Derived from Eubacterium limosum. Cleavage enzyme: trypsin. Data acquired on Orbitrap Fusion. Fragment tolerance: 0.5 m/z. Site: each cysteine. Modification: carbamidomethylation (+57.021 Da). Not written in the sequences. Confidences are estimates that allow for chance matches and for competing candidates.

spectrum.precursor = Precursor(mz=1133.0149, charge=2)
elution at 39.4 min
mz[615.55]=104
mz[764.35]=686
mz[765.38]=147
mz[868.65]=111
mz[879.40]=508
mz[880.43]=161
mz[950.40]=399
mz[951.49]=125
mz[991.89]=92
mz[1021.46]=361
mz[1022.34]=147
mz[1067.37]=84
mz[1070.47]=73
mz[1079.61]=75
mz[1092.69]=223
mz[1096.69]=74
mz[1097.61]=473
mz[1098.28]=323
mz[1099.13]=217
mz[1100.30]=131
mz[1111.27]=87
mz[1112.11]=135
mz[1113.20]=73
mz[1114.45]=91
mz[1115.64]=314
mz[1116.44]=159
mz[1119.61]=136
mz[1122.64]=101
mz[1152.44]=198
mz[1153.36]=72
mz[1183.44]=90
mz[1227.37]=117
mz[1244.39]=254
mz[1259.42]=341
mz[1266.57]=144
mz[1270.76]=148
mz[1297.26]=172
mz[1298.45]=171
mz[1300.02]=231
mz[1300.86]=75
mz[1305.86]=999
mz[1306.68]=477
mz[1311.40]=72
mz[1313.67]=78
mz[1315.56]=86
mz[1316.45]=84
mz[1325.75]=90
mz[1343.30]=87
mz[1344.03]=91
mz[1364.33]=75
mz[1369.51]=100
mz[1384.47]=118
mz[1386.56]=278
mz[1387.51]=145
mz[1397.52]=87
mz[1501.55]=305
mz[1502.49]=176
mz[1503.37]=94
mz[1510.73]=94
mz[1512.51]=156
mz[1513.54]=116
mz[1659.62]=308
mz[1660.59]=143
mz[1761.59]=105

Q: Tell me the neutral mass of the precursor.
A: 2264.015 Da = 2 × (m/z − 1.00728).

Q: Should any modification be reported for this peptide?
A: The answer is no.

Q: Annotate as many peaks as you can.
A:
764.35	y(6)+
879.40	y(7)+ +D
950.40	y(8)+ +A
1021.46	y(9)+ +A
1152.44	y(10)+ +M
1266.57	y(11)+ +N
1397.52	y(12)+ +M
1512.51	y(13)+ +D
1659.62	y(14)+ +F
1244.39	b(10)+
1315.56	b(11)+ +A
1386.56	b(12)+ +A
1501.55	b(13)+ +D
1761.59	b(15)+ +PY
1227.37	b(10)-NH3+
1369.51	b(12)-NH3+
765.38	y(6)+ isotope
880.43	y(7)+ isotope
1022.34	y(9)+ isotope
1153.36	y(10)+ isotope
1316.45	b(11)+ isotope
1387.51	b(12)+ isotope
1502.49	b(13)+ isotope
1513.54	y(13)+ isotope
1660.59	y(14)+ isotope

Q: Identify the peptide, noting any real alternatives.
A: YSLEIFDMNMAADPYSELR [very high, 99%]

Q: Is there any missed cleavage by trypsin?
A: None present.